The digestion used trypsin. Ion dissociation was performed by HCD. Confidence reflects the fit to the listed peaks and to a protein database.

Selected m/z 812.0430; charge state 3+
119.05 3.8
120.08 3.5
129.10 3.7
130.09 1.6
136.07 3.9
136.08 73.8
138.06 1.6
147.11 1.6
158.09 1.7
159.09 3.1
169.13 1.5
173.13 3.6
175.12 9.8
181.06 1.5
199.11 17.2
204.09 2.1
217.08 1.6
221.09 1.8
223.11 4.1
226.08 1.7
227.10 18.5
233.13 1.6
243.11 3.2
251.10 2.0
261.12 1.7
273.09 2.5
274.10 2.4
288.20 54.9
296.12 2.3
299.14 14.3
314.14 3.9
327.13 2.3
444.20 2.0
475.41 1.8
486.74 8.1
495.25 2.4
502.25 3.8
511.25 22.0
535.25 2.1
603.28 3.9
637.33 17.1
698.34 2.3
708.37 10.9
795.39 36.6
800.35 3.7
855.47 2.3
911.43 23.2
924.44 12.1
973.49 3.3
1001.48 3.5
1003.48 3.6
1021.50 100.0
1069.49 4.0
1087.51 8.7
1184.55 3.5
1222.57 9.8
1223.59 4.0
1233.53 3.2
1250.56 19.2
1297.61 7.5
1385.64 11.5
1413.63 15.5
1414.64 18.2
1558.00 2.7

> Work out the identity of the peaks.
y(9)+ = 1021.50, immonium Y = 136.08, y(2)+ = 288.20, y(7)+ = 795.39, y(9)++ = 511.25, b(11)+ = 1250.56, int(PE) = 227.10, b(12)+ iso1 = 1414.64, int(PE-CO) = 199.11, y(5)+ = 637.33, b(12)+ = 1413.63, int(YY-CO) = 299.14, y(8)+ = 924.44, a(12)+ = 1385.64, y(6)+ = 708.37, a(11)+ = 1222.57, y(1)+ = 175.12, b(10)+ = 1087.51, int(SY-CO) = 223.11, b(10)-H2O+ = 1069.49, y(9)-H2O++ = 502.25, b(7)+ = 800.35, y(9)-H2O+ = 1003.48, y(17)-NH3++ = 1001.48, y(10)+ = 1184.55, immonium F = 120.08, b(11)-NH3+ = 1233.53, a(3)+ = 274.10, int(YY) = 327.13, b(10)-H2O++ = 535.25, b(8)++ = 444.20, int(SY) = 251.10, int(YP) = 261.12, y(1)-NH3+ = 158.09, int(ES) = 217.08, int(YP-CO) = 233.13

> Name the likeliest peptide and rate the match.
GDENDIRSISYYPESASFDLR [0.99]

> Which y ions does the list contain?
y1, y2, y5, y6, y7, y8, y9 and y10.

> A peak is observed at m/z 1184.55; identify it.
You are looking at y(10)+ at m/z 1184.55, which corresponds to the last 10 residues (YPESASFDLR), charge 1+.